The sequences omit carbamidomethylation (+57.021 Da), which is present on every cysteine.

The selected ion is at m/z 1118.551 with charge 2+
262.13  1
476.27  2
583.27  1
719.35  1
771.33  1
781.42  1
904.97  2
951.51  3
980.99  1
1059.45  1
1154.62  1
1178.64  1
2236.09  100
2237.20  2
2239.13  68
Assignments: 262.13: y2 +DK; 476.27: y4 +LT; 781.42: y7 +AYA; 951.51: y9 +GL; 1178.64: y11 +NL; 771.33: b6; 719.35: b12-H2O²⁺; 2236.09: precursor
Top hit: NYKDYSTWNLGLAYALTDK
Probability correct: 0.90
PTMs: none; Chemical formula: C103H150N24O32; Calculated monoisotopic mass: 2235.0848 Da; Explained intensity: 59%; Protein match: Porin (CCNA_02741, A0A0H3CBE4); Position in protein: 181-199; Observed mass: 2235.087 Da

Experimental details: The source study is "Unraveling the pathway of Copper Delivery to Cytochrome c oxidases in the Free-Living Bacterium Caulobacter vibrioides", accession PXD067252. The sample is from Caulobacter vibrioides NA1000. The sample: strain: NA1000; material: whole cells. Peptides were generated by digestion with trypsin. MS/MS acquired on timsTOF Pro.